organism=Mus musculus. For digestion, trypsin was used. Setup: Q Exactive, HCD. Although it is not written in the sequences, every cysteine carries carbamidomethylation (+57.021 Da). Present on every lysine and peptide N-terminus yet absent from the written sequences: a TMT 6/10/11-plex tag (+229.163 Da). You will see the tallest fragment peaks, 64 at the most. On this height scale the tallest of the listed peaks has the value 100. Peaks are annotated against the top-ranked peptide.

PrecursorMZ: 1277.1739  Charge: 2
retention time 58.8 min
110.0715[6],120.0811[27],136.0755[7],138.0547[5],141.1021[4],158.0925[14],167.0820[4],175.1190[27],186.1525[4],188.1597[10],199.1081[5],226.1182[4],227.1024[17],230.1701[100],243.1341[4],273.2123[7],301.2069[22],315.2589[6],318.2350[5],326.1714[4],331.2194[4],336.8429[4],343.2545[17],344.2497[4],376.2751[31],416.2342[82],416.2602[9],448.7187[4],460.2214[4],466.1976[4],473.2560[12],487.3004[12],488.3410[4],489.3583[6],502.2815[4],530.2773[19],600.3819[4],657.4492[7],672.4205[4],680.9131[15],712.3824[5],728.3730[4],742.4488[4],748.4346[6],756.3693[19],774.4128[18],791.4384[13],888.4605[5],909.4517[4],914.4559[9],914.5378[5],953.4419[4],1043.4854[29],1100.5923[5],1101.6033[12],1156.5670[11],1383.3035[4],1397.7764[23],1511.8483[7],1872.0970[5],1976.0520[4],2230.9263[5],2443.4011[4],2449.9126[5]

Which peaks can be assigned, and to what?
175.12,y1 +R
416.26,y4 +LAG
487.30,y5 +A
600.38,y6 +L
742.45,y8 +AA
914.54,y10 +AT
1100.59,y12 +GE
1397.78,y15 +PSI
301.21,b1 +A
416.23,b2 +D
473.26,b3 +G
530.28,b4 +G
756.37,b6 +PE
1043.49,b9 +TGE
1156.57,b10 +L
158.09,y1-NH3
273.21,a1
502.28,a4
728.37,a6
199.11,PE-CO internal
227.10,PE internal
243.13,EL internal
230.17,intact tag

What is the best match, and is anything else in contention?
  ADGGPETGELPSIGEATAALALAGR: high

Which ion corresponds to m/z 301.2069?
m/z: 301.2069 | Ion: b1 | Description: the first residue (A), charge 1+

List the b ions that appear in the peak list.
b1, b2, b3, b4, b6, b9 and b10.

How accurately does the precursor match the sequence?
theoretical_mz=1277.1715; error=+1.9 ppm.